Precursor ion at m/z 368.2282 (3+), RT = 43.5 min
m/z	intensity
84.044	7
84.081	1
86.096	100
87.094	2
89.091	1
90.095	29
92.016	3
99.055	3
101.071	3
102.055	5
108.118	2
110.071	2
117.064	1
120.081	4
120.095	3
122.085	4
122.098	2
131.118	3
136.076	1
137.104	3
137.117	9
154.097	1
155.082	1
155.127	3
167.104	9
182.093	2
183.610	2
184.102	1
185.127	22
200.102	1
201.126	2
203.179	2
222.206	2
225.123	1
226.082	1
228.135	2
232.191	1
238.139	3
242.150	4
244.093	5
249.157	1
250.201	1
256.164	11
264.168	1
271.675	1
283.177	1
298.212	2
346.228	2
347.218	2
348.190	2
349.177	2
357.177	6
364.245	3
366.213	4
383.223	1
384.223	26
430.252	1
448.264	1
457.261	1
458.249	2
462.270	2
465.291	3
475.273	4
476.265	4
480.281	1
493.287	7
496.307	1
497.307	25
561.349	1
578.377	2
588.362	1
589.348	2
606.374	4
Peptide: K[Label:13C(6)15N(2)]LNEILQAR[Label:13C(6)15N(4)]
Posterior probability: 99%
Also possible: none
Chemical formula: C35[13C]12H85N9[15N]6O14
Monoisotopic mass: 1101.6625 Da
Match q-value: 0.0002
Order not shown by the fragments: K1-L2
Interpreted peaks: 84.044 [immonium E-18]; 86.096 [immonium L/I]; 101.071 [immonium Q]; 102.055 [immonium E]; 184.102 [y3-17(2+)]; 185.127 [y1]; 200.102 [int QA]; 222.206 [a2]; 226.082 [int NE-18]; 228.135 [int LN]; 232.191 [b2-18]; 238.139 [b4-18(2+)]; 242.150 [int LQ]; 244.093 [int NE]; 249.157 [y4(2+)]; 250.201 [b2]; 256.164 [y2]; 347.218 [b3-17]; 357.177 [int LNE]; 364.245 [b3]; 366.213 [y3-18]; 384.223 [y3]; 465.291 [a4]; 475.273 [b4-18]; 476.265 [b4-17]; 480.281 [y4-17]; 493.287 [b4]; 497.307 [y4]; 578.377 [a5]; 588.362 [b5-18]; 589.348 [b5-17]; 606.374 [b5]

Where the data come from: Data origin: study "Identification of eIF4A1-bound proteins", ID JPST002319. Taxonomy: Homo sapiens. Recorded for this sample: strain: HEK293; material: cells; extract: streptavidin pulldown; silac mix: light naive cells vs heavy SBP-tagged eIF4A1-expressing cells. Digestion was done with trypsin. Which instrument? Q Exactive.